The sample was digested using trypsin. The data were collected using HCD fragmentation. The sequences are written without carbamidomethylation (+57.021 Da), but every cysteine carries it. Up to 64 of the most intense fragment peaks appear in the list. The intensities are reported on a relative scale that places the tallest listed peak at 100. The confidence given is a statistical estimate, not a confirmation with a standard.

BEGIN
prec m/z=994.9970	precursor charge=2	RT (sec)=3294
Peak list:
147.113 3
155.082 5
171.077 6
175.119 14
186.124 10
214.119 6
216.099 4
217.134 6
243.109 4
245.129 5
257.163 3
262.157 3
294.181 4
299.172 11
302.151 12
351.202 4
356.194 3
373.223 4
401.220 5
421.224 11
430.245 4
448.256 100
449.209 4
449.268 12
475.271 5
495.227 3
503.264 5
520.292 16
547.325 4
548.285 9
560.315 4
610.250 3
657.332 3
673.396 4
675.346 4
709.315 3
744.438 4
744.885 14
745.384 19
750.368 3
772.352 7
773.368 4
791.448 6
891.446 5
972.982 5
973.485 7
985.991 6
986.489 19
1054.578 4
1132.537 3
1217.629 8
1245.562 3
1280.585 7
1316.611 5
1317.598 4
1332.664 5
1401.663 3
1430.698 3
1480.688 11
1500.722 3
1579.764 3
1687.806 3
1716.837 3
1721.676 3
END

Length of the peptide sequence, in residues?
17 amino acid residues.

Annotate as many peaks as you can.
y1 +R: 175.119
y5: 560.315
y6 +L: 673.396
y7 +A: 744.438
y9 +YF: 1054.578
y10 +Y: 1217.629
y11 +D: 1332.664
y12^2 +R: 744.885
b2 +NV: 214.119
b6: 657.332
b7 +D: 772.352
b10 +YYF: 1245.562
b11 +A: 1316.611
b13 +LA: 1500.722
y14-NH3: 1687.806
a2: 186.124
a3: 257.163
precursor-H2O^2: 985.991
precursor-NH3^2: 986.489
int. LAN: 299.172
y12^2+i: 745.384

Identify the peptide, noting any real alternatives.
NVATDRDYYFALANTVR
Assignment confidence: near certain, 99%

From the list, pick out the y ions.
y1, y5, y6, y7, y9, y10, y11 and y12.

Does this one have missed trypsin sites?
The peptide has 1, after R6.

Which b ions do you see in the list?
b2, b6, b7, b10, b11 and b13.

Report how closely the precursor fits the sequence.
The calculated m/z comes out at 994.9949, for an error of +2.1 ppm.